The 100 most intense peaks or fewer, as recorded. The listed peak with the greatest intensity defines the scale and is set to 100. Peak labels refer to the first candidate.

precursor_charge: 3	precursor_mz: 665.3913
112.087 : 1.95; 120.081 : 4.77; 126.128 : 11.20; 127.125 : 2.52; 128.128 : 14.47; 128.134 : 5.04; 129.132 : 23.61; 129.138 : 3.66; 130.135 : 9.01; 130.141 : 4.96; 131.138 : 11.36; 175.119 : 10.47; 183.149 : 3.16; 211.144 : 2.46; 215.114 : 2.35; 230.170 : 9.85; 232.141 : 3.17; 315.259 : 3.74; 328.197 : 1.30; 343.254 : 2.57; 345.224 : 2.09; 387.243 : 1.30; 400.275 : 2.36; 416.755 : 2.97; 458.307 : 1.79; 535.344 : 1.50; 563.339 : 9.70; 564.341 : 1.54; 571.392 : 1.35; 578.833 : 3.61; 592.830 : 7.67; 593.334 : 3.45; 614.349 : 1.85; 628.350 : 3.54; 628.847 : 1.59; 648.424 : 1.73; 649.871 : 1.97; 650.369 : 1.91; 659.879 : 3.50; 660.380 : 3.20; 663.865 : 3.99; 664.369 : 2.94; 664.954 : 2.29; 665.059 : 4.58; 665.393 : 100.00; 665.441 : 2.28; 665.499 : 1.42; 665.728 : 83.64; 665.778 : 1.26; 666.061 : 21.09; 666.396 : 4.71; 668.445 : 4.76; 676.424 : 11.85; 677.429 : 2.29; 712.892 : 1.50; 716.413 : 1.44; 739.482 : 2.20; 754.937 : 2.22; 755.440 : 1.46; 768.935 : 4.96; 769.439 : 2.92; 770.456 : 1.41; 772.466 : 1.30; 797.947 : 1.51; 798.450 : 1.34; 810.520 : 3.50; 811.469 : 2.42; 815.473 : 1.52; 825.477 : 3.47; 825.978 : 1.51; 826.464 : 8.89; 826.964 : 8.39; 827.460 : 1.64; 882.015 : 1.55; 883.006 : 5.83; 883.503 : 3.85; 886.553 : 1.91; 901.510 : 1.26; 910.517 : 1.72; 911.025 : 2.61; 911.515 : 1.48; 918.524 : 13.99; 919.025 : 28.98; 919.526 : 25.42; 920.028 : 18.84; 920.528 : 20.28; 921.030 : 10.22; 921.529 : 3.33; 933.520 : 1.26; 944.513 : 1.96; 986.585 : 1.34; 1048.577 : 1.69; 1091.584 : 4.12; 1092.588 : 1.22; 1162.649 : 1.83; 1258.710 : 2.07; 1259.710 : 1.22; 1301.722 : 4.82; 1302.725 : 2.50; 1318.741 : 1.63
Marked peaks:
175.12 → y1+
232.14 → y2+
345.22 → y3+
458.31 → y4+
571.39 → y5+
668.45 → y6+
739.48 → y7+
810.52 → y8+
1318.74 → y12+
659.88 → y12++
716.41 → y13++
797.95 → y14++
826.46 → y15++
343.25 → b1+
400.28 → b2+
563.34 → b3+
676.42 → b4+
886.55 → b6+
215.11 → y2-NH3+
328.20 → y3-NH3+
944.51 → y9-NH3+
1091.58 → y10-NH3+
1301.72 → y12-NH3+
315.26 → a1+
535.34 → a3+
648.42 → a4+
665.39 → precursor+++
183.15 → internal IP-CO
211.14 → internal IP
112.09 → Imm-R-NH3
120.08 → Imm-F
230.17 → intact tag
126.13 → tag reporter
127.13 → tag reporter
128.13 → tag reporter
128.13 → tag reporter
129.13 → tag reporter
129.14 → tag reporter
130.14 → tag reporter
130.14 → tag reporter
131.14 → tag reporter
564.34 → b3+ iso1
660.38 → y12++ iso1
665.73 → precursor+++ iso1
666.06 → precursor+++ iso2
666.40 → precursor+++ iso3
677.43 → b4+ iso1
798.45 → y14++ iso1
826.96 → y15++ iso1
827.46 → y15++ iso2
1092.59 → y10-NH3+ iso1
1302.73 → y12-NH3+ iso1
Interpretation: (tmt)-LGYIPIFEAAPLIIGR, carrying a sodium ion in place of a proton (+21.982 Da) at an undetermined site [90%]

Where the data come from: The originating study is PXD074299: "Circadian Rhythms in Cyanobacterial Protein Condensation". This one is from Synechococcus elongatus PCC 7942 = FACHB-805. Conditions of this sample: strain: PCC 7942; time: dusk; extract: insoluble pellet fraction. The proteins were cleaved with trypsin. The instrument was Orbitrap Fusion Lumos, and the fragmentation method was HCD.